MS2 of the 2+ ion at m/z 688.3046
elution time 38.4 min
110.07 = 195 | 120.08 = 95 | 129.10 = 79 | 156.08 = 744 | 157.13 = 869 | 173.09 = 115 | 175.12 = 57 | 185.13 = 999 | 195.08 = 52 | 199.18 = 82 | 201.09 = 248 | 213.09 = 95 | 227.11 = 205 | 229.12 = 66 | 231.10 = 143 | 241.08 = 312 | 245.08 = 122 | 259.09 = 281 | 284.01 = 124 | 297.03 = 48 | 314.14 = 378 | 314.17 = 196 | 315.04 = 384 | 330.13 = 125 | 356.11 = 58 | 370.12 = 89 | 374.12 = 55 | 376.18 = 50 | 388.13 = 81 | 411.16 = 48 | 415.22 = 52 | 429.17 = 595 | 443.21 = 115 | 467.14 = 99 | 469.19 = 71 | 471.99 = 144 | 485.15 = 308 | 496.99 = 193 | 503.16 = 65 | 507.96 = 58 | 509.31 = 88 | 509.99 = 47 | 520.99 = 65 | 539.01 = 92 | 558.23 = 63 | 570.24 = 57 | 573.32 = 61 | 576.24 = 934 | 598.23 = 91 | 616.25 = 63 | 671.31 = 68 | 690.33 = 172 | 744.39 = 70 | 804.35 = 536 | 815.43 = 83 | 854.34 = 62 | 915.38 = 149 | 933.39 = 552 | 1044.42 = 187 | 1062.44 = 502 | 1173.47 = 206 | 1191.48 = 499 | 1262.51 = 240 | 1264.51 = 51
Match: LAEEEDLFDSAH (99%)
Mods: none
Chemical formula: C59H86N14O24
Calculated mass: 1374.5939 Da
Intensity explained: 78%
Bond coverage: 10 of 11
Neutral mass: 1374.595 Da
Order taken from the database: D6-L7
Fragment ions: b2 185.13, y5 576.24, a2 157.13, y1 156.08, y4 429.17, y8 933.39, y7 804.35, y9 1062.44, y10 1191.48, y3 314.14, internal-EE-H2O 241.08, internal-EE 259.09, internal-AE 201.09, y11 1262.51, y10-H2O 1173.47, y2 227.11, b3 314.17, imm H 110.07, y9-H2O 1044.42, y8-H2O 915.38, internal-EE-CO 231.10, internal-AEE 330.13, internal-ED 245.08, b4 443.21, internal-AE-CO 173.09, imm F 120.08, internal-EEE-H2O 370.12, internal-EEE 388.13, y6-H2O 671.31, internal-DL 229.12, y5-H2O 558.23, internal-EED-H2O 356.11, internal-EED 374.12, a4 415.22, internal-DLF 376.18

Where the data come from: Organism(s): Homo sapiens. Fragment ions were generated by HCD.